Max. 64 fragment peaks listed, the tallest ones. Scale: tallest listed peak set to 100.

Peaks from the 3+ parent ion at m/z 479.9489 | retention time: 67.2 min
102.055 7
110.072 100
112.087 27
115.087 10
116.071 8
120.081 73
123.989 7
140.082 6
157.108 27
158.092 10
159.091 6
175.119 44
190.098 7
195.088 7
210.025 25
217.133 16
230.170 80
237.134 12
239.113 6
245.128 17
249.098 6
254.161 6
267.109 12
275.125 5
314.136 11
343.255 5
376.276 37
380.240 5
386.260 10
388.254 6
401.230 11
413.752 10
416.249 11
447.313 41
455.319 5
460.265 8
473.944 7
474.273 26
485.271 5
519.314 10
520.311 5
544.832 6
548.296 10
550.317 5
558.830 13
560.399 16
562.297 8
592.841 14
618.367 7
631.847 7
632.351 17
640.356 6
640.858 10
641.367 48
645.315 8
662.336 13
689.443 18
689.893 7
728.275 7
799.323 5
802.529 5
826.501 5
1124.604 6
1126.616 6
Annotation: 175.119: y1 +R, 592.841: y7^2, 641.367: y8^2 +P, 254.161: b2 +RP, 401.230: b3 +F, 548.296: b4 +F, 662.336: b5 +N, 558.830: b7^2 +PK[TMT6plex], 157.108: y1-H2O, 158.092: y1-NH3, 380.240: y4-NH3^2, 237.134: b2-NH3, 645.315: b5-NH3, 550.317: b7-NH3^2, 473.944: prec-H2O^3, 474.273: prec-NH3^3, 112.087: immonium R-NH3, 120.081: immonium F, 230.170: whole tag
Proposed peptides:
1. RPFFNPK[TMT6plex]FR: almost certain, 99%
Mods: a TMT 6/10/11-plex tag on K7; Chemical formula: C67[13C]4H105N18[15N]O13; Monoisotopic mass: 1436.8244 Da; Precursor error: +0.3 ppm; Matched intensity: 45%; Bond coverage: 7 of 8; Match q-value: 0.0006; From protein: Clusterin (CLU, P25473); Position in protein: 215-223; Protein's organism: Canis lupus; Residues whose order the peaks leave open: P6-K7

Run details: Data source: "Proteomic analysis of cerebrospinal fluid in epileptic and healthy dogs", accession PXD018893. The sample was prepared from Canis lupus familiaris. Conditions of this sample: material: cerebrospinal fluid. Proteolysis was carried out with trypsin. Instrument | Q Exactive Plus.